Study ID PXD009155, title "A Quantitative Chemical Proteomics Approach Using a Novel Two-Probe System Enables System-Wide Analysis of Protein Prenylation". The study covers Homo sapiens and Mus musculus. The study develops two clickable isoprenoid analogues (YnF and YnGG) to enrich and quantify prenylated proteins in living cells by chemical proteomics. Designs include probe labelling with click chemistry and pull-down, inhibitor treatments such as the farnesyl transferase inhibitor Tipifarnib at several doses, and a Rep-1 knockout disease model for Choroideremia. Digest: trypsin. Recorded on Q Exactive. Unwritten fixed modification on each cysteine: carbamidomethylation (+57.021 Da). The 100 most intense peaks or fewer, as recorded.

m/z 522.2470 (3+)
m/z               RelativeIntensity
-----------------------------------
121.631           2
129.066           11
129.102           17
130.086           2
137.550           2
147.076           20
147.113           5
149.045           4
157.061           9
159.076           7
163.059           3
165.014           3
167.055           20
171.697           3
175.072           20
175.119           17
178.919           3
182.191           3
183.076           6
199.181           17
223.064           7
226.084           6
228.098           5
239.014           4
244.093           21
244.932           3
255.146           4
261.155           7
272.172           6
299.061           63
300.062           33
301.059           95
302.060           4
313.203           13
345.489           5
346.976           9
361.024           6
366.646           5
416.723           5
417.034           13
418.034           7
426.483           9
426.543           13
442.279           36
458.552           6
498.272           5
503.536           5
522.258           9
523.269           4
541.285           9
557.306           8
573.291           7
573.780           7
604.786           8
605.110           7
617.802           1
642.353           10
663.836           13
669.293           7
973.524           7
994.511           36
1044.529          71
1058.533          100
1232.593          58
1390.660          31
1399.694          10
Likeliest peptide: SSSASSPEM[+15.9949]KDGLPR
Match probability: 99%
Alternatives: nothing close
Chemical formula: C62H105N19O26S
Precursor error: -0.5 ppm
Intensity explained: 36%
Bond coverage: 9 of 14
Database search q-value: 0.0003
Protein match: Serine/arginine repetitive matrix protein 2 (SRRM2, Q9UQ35)
Location: 1419-1433
Organism: Homo sapiens
Order not shown by the fragments: S3-A4, P7-E8, M9-K10, G12-L13
Assignments:
147.076	a2
157.061	b2-H2O
175.072	b2
175.119	y1
244.093	b3-H2O
255.146	y2-NH3
272.172	y2
416.723	y7++
442.279	y4
541.285	y10-CH4SO++
557.306	y5
573.291	y10++
1058.533	y9
1232.593	y11
1390.660	y13